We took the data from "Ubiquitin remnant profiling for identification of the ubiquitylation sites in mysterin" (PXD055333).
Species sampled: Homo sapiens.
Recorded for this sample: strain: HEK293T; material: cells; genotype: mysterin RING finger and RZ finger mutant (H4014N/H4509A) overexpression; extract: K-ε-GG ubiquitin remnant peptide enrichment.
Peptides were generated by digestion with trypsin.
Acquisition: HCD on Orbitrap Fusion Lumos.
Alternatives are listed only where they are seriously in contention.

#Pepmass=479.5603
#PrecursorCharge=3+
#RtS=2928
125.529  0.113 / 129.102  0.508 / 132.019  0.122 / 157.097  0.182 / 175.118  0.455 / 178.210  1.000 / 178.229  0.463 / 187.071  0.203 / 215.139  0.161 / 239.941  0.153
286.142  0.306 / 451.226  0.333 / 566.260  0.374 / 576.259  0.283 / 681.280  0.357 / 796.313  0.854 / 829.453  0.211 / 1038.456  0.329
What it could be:
* VGELK(gg)DDDFER, 0.99
Mods: a diglycine remnant of ubiquitin on K5 | Monoisotopic mass: 1435.6579 Da | Mass error: +0.8 ppm | Bonds covered: 8 of 10 | Source protein: Dual specificity mitogen-activated protein kinase kinase 2 (MAP2K2, P36507) | Residues: 64-74 | Organism: Homo sapiens | Precursor neutral mass: 1435.659 Da | Order not shown by the fragments: V1-G2, F9-E10
Peak assignments:
129.102: a(2)
157.097: b(2)
175.118: y(1)
187.071: internal-GE
286.142: b(3)
451.226: y(3)
566.260: y(4)
576.259: y(8)(2+)
681.280: y(5)
796.313: y(6)
1038.456: y(7)